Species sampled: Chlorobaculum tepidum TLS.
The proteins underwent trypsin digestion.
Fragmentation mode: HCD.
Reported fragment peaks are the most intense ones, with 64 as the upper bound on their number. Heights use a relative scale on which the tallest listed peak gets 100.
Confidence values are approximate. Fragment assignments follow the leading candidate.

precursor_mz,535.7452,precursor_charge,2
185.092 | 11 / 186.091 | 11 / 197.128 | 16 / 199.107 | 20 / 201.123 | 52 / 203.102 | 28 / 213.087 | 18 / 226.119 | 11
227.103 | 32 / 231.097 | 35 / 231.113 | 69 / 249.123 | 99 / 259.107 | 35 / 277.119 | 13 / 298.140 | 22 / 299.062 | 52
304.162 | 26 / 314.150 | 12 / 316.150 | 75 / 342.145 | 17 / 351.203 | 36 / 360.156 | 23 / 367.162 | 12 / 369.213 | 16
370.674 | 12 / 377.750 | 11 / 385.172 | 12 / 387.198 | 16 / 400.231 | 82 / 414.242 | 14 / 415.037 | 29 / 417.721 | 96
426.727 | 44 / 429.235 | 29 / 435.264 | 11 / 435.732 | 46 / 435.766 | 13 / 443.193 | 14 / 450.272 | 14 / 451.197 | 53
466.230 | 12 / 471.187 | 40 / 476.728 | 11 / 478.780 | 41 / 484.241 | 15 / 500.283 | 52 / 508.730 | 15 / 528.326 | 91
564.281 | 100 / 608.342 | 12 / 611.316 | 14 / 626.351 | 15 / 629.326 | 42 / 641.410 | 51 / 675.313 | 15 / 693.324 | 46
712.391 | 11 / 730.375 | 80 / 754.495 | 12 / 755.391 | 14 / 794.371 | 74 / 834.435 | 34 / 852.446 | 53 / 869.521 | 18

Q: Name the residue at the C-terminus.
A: Arginine, R.

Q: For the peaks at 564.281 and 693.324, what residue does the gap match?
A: Observed difference: 129.043. Matching residue: glutamate (E). Residue mass: 129.043.

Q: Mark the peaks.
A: 249.123 is a2, 259.107 is b2-H2O, 277.119 is b2, 304.162 is y2, 360.156 is b3-H2O, 387.198 is y3-CH4SO, 451.197 is y3, 500.283 is y4-CH4SO, 564.281 is y4, 629.326 is y5-CH4SO, 675.313 is y5-H2O, 693.324 is y5, 730.375 is y6-CH4SO, 794.371 is y6

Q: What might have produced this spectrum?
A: EFTELM[+15.9949]ER
How sure: confident
Runners-up: none in contention

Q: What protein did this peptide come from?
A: Carbamoyl phosphate synthase small chain (carA, Q8KGA2), residues 356 to 363.